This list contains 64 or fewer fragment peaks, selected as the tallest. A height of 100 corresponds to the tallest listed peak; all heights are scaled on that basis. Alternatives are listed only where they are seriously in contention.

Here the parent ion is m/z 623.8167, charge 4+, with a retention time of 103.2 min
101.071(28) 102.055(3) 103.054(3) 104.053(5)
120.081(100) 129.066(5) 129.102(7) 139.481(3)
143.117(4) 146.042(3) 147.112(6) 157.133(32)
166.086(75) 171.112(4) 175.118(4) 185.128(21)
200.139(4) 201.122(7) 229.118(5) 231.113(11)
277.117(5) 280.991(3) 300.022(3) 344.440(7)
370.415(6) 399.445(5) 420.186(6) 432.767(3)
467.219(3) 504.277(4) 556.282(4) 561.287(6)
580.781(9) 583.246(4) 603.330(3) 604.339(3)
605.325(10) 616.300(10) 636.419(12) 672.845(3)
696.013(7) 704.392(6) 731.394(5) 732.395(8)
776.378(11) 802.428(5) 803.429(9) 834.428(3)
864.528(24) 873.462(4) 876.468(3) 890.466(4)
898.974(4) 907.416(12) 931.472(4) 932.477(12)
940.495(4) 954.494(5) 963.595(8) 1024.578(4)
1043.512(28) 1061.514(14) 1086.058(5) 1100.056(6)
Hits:
1) SGFQYHGRVQALADAAREAGLQF, fairly confident, 90%
Theoretical neutral mass: 2491.2357 Da
Mass error: +0.8 ppm
Matched intensity: 57%
Cleavages seen: 9 of 22
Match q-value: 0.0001
Protein match: Large ribosomal subunit protein uL18 (rplR, P0C020)
Measured neutral mass: 2491.238 Da
Ion assignments: 120.081 (immonium F), 166.086 (y1), 157.133 (int AL-CO), 101.071 (immonium Q), 1043.512 (b20++), 185.128 (int AL), 616.300 (b11++), 580.781 (b10++), 696.013 (b20+++), 420.186 (b4), 1100.056 (b21++), 802.428 (y7-H2O), 129.066 (int AG), 277.117 (y2-NH3), 143.117 (int GL-CO), 171.112 (int GL), 873.462 (y8-H2O), 583.246 (b5), 467.219 (b8++), 102.055 (immonium E), 672.845 (b12++)

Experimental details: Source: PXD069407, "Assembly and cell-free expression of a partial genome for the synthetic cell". Recorded for this sample: material: cell-free expression reaction (PURE system); time: 16 h at 37 °C; extract: tryptic digest. Protein cleavage by trypsin. What were the spectra measured on? Q Exactive.